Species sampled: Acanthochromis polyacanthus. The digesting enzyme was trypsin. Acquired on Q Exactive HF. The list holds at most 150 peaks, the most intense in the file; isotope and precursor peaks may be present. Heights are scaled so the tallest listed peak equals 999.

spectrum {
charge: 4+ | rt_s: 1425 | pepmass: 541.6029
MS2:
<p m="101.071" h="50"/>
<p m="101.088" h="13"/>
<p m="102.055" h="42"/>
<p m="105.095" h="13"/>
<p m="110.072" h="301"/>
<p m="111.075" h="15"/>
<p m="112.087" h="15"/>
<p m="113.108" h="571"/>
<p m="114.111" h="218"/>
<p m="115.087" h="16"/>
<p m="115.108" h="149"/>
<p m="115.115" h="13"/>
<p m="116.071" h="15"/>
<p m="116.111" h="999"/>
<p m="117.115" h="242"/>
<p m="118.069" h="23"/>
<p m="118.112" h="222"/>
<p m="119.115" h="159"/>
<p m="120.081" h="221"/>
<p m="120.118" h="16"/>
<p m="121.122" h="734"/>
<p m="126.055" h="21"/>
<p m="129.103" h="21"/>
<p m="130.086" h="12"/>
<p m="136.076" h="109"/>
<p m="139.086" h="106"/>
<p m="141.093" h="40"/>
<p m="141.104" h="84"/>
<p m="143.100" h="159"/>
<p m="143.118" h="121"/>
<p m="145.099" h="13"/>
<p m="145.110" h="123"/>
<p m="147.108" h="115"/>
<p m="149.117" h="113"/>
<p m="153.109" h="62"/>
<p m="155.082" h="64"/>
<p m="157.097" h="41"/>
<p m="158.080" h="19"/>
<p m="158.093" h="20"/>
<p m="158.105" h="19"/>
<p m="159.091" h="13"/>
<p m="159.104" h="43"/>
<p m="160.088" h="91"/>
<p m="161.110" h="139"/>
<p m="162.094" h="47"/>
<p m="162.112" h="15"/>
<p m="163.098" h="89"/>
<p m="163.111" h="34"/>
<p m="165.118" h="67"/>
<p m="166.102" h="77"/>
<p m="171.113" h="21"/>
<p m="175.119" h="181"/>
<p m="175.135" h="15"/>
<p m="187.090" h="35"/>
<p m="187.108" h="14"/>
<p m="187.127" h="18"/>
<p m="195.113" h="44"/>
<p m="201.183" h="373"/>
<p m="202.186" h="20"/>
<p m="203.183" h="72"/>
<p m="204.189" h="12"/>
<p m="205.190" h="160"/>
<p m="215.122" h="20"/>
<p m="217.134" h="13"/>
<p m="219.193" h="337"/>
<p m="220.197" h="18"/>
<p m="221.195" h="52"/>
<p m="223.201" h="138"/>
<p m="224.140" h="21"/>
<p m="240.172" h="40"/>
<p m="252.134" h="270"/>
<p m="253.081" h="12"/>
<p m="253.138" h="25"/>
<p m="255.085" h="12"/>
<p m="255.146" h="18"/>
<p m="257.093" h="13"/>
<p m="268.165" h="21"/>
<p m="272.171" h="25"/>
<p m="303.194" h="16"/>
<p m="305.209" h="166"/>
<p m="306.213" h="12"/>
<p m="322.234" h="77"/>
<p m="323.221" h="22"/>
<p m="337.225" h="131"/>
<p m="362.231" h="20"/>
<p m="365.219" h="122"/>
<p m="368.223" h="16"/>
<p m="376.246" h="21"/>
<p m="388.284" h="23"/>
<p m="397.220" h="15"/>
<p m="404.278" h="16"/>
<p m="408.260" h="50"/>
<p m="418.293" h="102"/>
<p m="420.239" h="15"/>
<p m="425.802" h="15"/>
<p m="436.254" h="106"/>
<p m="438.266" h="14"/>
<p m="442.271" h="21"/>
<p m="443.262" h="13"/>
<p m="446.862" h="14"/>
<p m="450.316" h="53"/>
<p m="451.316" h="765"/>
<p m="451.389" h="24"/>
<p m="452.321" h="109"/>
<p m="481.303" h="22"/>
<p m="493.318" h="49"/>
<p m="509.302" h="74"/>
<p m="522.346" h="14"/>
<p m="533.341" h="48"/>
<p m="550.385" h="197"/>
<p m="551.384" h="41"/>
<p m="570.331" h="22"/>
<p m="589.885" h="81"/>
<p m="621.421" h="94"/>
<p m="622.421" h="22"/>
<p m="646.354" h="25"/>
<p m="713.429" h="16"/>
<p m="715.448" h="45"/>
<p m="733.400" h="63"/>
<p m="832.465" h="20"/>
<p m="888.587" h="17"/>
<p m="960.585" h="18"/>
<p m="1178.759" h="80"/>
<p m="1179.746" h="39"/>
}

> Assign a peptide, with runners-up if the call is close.
[iTRAQ8plex]-LK[iTRAQ8plex]QSLPPGLAVK[iTRAQ8plex], 99%

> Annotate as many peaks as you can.
451.316 is y1; 550.385 is y2; 621.421 is y3; 888.587 is y6; 493.318 is y7++; 418.293 is b1; 425.802 is b2++; 533.341 is b4++; 1178.759 is b5; 589.885 is b5++; 715.448 is b8++; 252.134 is internal-PPG; 268.165 is internal-PGL; 365.219 is internal-LPPG; 436.254 is internal-PPGLA; 438.266 is internal-PGLAV; 101.071 is imm(Q); 305.209 is whole tag; 113.108 is reporter; 114.111 is reporter; 115.108 is reporter; 115.115 is reporter; 116.111 is reporter; 117.115 is reporter; 118.112 is reporter; 119.115 is reporter; 120.118 is reporter; 121.122 is reporter; 253.138 is internal-PPG iso1; 306.213 is whole tag iso1; 452.321 is y1 iso1; 551.384 is y2 iso1; 622.421 is y3 iso1

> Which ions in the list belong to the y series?
y1, y2, y3, y6 and y7.

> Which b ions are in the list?
b1, b2, b4, b5 and b8.